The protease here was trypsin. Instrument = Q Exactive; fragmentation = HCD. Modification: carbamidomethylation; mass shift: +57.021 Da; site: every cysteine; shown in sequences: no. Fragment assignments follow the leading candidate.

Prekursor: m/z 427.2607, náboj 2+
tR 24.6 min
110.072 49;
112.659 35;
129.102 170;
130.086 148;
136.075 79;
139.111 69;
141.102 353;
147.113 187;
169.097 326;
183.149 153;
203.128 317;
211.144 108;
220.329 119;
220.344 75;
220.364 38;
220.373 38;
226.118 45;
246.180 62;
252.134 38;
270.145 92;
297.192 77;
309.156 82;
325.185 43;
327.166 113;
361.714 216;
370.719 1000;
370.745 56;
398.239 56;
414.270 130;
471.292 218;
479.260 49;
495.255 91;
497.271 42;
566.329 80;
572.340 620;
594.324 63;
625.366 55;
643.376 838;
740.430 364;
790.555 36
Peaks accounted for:
129.102: y1-H2O+
130.086: y1-NH3+
141.102: internal PA-CO
147.113: y1+
169.097: internal PA
183.149: a2+
211.144: b2+
226.118: internal GPA
246.180: y2+
252.134: internal PAT-H2O
270.145: internal PAT
325.185: internal GPAV
327.166: internal PATG
361.714: y8-H2O++
370.719: y8++
414.270: y4+
471.292: y5+
495.255: internal PATGPA
572.340: y6+
625.366: y7-H2O+
643.376: y7+
740.430: y8+
Assignment: LPATGPAVK
Certainty: 99%
Other contenders: nothing close
PTMs: none | Calculated monoisotopic mass: 852.5069 Da | Precursor mass error: -0.1 ppm | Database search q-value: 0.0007 | Residues the ladder does not order: P6-A7